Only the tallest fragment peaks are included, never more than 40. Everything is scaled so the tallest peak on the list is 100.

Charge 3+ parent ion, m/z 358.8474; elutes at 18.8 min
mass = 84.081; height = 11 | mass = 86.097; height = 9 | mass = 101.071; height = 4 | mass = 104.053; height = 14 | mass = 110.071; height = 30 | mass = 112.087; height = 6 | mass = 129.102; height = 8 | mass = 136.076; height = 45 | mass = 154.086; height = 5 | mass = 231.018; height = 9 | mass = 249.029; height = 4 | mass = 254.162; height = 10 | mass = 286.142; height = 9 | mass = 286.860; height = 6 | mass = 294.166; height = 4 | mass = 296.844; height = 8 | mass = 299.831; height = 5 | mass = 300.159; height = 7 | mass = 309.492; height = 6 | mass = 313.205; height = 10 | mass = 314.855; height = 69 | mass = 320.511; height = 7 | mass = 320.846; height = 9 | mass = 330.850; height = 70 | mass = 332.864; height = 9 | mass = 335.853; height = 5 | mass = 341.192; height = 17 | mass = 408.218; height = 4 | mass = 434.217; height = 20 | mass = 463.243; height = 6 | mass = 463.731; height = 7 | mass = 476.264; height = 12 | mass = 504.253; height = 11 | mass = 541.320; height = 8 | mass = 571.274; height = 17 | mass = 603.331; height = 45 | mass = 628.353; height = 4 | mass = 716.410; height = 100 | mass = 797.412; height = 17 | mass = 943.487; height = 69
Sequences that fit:
1. RPSYHRQM (99%)
PTMs: none; Elemental formula: C45H71N17O12S; Theoretical neutral mass: 1073.5189 Da; Precursor error: +1.4 ppm; Bond coverage: 6 of 7; Neutral mass: 1073.520 Da
Labelled peaks: y3 (434.217), y4 (571.274), y4 2+ (286.142), b2 (254.162), b3 (341.192), b4 (504.253), b6 (797.412), b7 2+ (463.243), a4 (476.264), imm Q (101.071), imm M (104.053), imm H (110.071), imm R-NH3 (112.087), imm Y (136.076)

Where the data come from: Source species: Homo sapiens. Take into account that no protease digestion was applied to these peptides. Analysis was carried out on orbitrap.